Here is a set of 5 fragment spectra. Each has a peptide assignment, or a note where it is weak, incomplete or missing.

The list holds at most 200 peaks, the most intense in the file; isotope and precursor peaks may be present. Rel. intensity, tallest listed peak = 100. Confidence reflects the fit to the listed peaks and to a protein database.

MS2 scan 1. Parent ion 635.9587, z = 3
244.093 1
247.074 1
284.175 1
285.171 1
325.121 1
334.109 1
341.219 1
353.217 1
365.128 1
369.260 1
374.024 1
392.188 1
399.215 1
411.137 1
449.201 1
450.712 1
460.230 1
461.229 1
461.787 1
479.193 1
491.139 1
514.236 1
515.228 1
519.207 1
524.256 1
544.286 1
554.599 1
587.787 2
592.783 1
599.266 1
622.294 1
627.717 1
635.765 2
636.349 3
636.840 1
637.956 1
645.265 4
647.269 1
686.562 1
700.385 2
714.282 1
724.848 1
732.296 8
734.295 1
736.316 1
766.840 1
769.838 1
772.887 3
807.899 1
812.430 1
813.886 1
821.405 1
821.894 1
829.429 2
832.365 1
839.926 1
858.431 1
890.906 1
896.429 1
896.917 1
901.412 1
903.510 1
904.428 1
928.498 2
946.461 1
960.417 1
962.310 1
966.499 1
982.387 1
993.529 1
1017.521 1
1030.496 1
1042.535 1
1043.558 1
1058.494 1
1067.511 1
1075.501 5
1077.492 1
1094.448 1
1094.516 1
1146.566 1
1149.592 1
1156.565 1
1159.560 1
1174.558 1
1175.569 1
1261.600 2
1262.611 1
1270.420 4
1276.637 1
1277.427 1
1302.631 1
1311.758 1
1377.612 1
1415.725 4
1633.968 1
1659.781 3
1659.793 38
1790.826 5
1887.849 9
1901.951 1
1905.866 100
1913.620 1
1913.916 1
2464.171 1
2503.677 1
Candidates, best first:
#1 DMDELKK(hib)EVSMDDHK	0.45
#2 DMDELK(hib)KEVSMDDHK	0.40
The fragments leave the site open.
Assignments, assuming the first: b2 (247.074); y2 (284.175); a3 (334.109); b4 (491.139); b9 2+ (587.787); b10-H2O 2+ (622.294); y5 (645.265); y6-H2O (714.282); y6 (732.296); y12 2+ (772.887); y13-H2O 2+ (821.405); y13-NH3 2+ (821.894); b7 (946.461); y8 (960.417); b8 (1075.501); a9 (1146.566); b9-H2O (1156.565); b9 (1174.558); b10 (1261.600); b10 isotope (1262.611); y10 (1302.631); y11 (1415.725); y13 (1659.793); y14 (1790.826); prec (1905.866)

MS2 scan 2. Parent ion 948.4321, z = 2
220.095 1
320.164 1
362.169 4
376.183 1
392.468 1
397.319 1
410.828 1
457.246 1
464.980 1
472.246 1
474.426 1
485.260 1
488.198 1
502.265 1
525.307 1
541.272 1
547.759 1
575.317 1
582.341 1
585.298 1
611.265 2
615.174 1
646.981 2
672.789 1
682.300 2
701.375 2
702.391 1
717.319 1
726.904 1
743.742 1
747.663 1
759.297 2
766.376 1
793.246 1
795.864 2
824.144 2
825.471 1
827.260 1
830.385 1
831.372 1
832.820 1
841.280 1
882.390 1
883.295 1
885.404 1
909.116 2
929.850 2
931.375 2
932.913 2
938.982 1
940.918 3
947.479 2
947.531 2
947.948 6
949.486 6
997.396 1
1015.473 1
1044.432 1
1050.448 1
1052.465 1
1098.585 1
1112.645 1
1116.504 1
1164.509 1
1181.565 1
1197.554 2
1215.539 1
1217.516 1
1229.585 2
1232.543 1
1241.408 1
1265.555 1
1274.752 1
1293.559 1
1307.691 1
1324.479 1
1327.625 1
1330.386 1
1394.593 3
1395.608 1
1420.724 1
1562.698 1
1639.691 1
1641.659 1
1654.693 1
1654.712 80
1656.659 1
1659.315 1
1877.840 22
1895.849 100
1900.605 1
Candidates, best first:
#1 QIPYTMM(ox)K(cm)FAC(cam)FER	0.30
#2 QIPYTM(ox)MK(cm)FAC(cam)FER	0.10
The fragments leave the site open.
Assignments, assuming the first: int PYT (362.169); b4 (502.265); b5-H2O (585.298); y4 (611.265); y5 (682.300); y7 (1015.473); y9 (1293.559); y10 (1394.593); y10 isotope (1395.608); y12 (1654.712); prec (1895.849)

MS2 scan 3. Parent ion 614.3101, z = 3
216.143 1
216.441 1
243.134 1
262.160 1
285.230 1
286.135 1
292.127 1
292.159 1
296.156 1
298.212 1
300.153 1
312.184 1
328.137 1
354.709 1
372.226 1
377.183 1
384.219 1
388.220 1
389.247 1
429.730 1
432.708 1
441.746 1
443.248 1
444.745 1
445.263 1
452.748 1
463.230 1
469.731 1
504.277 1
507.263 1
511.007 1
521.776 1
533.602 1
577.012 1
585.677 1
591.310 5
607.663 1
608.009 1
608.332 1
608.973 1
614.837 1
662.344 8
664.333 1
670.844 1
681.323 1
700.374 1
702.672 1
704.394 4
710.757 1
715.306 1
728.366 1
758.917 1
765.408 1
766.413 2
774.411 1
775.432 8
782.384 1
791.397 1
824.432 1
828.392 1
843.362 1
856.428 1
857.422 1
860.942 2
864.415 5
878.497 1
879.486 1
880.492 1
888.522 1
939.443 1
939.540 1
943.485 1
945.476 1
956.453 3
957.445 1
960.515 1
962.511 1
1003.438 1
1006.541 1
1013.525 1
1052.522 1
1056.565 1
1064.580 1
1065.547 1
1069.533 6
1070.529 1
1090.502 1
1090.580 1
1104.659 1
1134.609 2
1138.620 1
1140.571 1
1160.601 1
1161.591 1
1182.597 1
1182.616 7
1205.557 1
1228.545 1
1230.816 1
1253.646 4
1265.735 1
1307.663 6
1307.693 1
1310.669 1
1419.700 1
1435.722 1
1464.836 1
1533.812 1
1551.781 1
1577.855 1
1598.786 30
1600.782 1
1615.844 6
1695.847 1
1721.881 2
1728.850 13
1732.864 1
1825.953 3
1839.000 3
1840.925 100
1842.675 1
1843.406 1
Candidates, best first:
#1 IEYQFFEDK(hib)HSAIK	0.25
#2 IEYQFFEDKHSAIK(hib)	0.10
The fragments leave the site open.
Assignments, assuming the first: b2 (243.134); y8 2+ (507.263); y12 3+ (533.602); b5 (681.323); y12-NH3 2+ (791.397); b6 (828.392); y13 2+ (864.415); b7-H2O (939.443); y8 (1013.525); y9 (1160.601); y10 (1307.663); y11 (1435.722); y12 (1598.786)

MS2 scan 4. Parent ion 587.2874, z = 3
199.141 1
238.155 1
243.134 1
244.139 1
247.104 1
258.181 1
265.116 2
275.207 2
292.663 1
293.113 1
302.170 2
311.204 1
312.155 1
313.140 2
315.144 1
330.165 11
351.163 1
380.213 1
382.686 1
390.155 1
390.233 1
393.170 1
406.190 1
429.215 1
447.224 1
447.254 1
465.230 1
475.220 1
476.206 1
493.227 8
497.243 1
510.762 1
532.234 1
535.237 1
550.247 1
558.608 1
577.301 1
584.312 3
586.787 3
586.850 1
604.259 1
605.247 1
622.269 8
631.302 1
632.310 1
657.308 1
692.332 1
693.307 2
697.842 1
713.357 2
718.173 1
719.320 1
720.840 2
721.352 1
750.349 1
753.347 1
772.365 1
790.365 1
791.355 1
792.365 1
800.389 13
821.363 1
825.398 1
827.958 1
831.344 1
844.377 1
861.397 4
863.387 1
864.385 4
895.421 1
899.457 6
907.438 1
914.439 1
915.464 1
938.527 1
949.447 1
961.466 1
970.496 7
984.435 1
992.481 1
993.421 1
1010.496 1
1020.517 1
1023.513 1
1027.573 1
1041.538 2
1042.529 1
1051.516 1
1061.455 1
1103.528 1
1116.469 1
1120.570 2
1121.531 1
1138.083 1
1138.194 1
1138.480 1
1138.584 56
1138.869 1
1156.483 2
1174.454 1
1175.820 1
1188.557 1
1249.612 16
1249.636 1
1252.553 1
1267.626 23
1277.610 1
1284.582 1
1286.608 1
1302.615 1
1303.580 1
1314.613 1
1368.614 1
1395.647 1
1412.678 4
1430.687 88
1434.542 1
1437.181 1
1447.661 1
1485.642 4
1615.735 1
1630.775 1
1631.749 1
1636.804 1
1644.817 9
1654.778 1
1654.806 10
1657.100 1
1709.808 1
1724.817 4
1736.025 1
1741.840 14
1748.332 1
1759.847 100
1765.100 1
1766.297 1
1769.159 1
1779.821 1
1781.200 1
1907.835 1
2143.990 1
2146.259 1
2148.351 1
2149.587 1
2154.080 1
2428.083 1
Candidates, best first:
#1 DK(hib)YEPAAVSEHGDKK	0.90
PTMs: hydroxyisobutyrylation on K2; Monoisotopic mass: 1758.8424 Da; Mass error: -1.2 ppm; Share of listed intensity explained: 82%
Assignments: y2-NH3 (258.181); int YE-CO (265.116); y2 (275.207); y5 2+ (292.663); int YE (293.113); a2 (302.170); b2-H2O (312.155); b2-NH3 (313.140); b2 (330.165); b5-H2O 2+ (351.163); y3 (390.233); y4 (447.254); a3 (465.230); b3-H2O (475.220); b3-NH3 (476.206); b3 (493.227); y5 (584.312); b4-H2O (604.259); b4-NH3 (605.247); b4 (622.269); b11 2+ (657.308); y6 (713.357); b5 (719.320); b6 (790.365); y7 (800.389); b7-NH3 (844.377); b7 (861.397); y8 (899.457); y9 (970.496); y10-H2O (1023.513); y10 (1041.538); y11-H2O (1120.570); y11 (1138.584); y12-H2O (1249.612); y12 (1267.626); y13-H2O (1412.678); y13 (1430.687); b13 (1485.642); y14 (1644.817); prec (1759.847)

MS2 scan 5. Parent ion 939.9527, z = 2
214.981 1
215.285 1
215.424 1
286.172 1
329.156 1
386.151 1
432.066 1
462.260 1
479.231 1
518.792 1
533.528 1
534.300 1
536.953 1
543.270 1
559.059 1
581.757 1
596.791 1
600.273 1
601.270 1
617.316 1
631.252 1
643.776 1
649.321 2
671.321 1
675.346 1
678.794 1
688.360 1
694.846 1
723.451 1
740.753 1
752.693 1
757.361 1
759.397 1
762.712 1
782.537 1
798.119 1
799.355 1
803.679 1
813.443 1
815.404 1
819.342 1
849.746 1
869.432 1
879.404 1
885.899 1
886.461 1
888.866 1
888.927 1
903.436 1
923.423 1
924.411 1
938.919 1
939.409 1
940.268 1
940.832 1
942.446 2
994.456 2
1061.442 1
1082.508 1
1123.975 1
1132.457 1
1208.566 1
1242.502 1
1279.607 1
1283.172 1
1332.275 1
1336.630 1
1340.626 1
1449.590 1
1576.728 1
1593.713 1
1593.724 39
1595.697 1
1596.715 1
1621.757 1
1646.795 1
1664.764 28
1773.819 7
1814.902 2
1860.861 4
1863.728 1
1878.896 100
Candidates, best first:
#1 TIAPC(cam)QK(hib)AM(ox)QDAEVSK	0.40
Assignments: b3 (286.172); int PC(cam)Q (386.151); y4 (462.260); b5 (543.270); b6 (671.321); y8 (923.423); y9 (994.456); y11 (1336.630); y13-NH3 (1576.728); y13 (1593.724); y14 (1664.764); prec (1878.896)

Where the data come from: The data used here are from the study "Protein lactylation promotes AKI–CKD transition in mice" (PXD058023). The sample was sourced from Mus musculus. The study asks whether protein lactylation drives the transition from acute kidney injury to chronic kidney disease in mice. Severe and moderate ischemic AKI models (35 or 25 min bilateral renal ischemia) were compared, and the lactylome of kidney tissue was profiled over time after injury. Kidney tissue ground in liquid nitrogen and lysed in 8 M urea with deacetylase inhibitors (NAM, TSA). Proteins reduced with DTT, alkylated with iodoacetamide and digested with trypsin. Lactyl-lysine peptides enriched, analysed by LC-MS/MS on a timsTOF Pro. Protease for the digest: trypsin. Data acquired on timsTOF Pro. Fragments with a clear isotope pattern were recalculated as singly charged ions.